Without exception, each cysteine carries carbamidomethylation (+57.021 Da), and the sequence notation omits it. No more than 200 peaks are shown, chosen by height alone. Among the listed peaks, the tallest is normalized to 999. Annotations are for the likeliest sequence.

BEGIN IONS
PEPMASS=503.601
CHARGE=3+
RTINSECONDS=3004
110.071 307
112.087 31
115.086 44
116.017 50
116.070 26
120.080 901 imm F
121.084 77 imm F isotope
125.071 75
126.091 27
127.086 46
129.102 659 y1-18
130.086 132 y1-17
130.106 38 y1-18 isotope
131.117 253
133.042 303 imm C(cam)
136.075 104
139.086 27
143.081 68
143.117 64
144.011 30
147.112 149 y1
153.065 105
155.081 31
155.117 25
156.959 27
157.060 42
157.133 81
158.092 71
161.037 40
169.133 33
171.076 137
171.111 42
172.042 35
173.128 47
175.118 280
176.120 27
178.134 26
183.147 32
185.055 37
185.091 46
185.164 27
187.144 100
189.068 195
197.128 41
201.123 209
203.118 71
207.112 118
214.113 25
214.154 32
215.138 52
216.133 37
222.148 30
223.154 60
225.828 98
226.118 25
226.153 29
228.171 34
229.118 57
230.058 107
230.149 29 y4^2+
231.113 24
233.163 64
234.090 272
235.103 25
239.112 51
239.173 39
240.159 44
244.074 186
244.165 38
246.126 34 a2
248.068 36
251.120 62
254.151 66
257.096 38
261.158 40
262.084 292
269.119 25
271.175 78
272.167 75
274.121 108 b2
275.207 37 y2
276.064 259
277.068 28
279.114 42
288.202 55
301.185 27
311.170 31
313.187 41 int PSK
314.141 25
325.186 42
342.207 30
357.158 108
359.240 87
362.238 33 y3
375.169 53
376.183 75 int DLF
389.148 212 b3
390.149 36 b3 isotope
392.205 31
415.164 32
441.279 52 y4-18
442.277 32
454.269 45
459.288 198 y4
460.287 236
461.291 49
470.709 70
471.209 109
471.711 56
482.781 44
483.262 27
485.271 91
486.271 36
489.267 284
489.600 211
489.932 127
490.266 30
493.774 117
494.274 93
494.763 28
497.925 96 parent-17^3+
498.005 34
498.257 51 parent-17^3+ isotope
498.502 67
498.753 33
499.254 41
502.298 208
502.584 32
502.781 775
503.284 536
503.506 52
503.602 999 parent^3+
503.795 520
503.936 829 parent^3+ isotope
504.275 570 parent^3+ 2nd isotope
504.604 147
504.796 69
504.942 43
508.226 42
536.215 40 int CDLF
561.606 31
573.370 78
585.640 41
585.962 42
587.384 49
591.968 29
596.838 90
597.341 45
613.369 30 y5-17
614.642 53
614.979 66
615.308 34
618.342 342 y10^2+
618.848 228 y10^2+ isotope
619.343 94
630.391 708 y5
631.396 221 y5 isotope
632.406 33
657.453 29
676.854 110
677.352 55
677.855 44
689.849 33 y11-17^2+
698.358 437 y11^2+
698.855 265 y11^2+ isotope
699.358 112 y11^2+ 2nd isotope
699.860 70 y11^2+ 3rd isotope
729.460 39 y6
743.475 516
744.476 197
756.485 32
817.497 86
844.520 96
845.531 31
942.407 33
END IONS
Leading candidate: LCDLFMVK(+43.01)PSKK (confidence 85%)
Mods: carbamylation on K8
Intensity explained: 40%
Protein match: Protein polybromo-1 (PBRM1, Q86U86)
Location: 542-553
Taxon: Homo sapiens
Measured neutral mass: 1507.781 Da

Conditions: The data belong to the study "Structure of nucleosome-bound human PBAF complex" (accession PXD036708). The sample was sourced from Homo sapiens. Experimental condition: strain: Expi293F; material: purified recombinant PBAF complex bound to acetylated nucleosome; treatment: DSS cross-linking with ADP-BeF3. Cleavage enzyme: trypsin. Note that the data were acquired on Q Exactive with HCD fragmentation.